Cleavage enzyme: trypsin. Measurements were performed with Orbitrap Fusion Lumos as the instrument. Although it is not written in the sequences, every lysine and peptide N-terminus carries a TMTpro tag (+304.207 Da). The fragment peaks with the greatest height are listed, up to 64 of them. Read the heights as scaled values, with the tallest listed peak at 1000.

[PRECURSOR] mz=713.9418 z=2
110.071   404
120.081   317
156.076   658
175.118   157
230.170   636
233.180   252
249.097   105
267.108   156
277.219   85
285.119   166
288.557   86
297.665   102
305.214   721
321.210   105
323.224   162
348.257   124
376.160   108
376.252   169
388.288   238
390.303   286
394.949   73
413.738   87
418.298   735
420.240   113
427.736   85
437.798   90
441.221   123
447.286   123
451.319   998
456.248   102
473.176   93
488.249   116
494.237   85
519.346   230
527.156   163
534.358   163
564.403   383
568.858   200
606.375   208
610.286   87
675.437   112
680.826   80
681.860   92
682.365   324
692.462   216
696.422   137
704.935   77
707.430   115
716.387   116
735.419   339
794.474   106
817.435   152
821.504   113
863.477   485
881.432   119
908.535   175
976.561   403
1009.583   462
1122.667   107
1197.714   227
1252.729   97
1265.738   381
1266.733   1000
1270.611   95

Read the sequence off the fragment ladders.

The precursor sits at m/z 713.9418 with charge 2+, so the neutral mass is 1425.869 Da.

y ladder (C-terminus first), start = water + proton (19.018):
y1 451.319: +432.301 = K(+304.21)
y2 564.403: +113.084 = L/I
y3 692.462: +128.059 = Q
y4 821.504: +129.042 = E
y5 908.535: +87.031 = S
y6 1009.583: +101.048 = T
Remaining mass between the last y ion and MH+: 417.29 = L/I with the terminal +304.21

The b ladder begins at 1.007 (a proton) and is read from the N-terminus:
b1 418.298: +417.291 = L/I with the terminal +304.21
b2 519.346: +101.048 = T
b3 606.375: +87.029 = S
b4 735.419: +129.044 = E
b5 863.477: +128.058 = Q
b6 976.561: +113.084 = L/I
Subtract the last b ion from the whole peptide (MH+, less water): 432.30 = K(+304.21)

The peptide LTSEQLK is the match, with a theoretical mass of 1425.869 Da. The mass differences alone cannot distinguish L from I.

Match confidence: firm
Peak labels: 451.319 y1 | 418.298 b1 | 305.214 intact tag | 863.477 b5 | 1009.583 y6 | 976.561 b6 | 564.403 y2 | 735.419 b4 | 390.303 a1 | 519.346 b2 | 692.462 y3 | 606.375 b3 | 908.535 y5 | 821.504 y4 | 675.437 y3-NH3 | 704.935 precursor-H2O++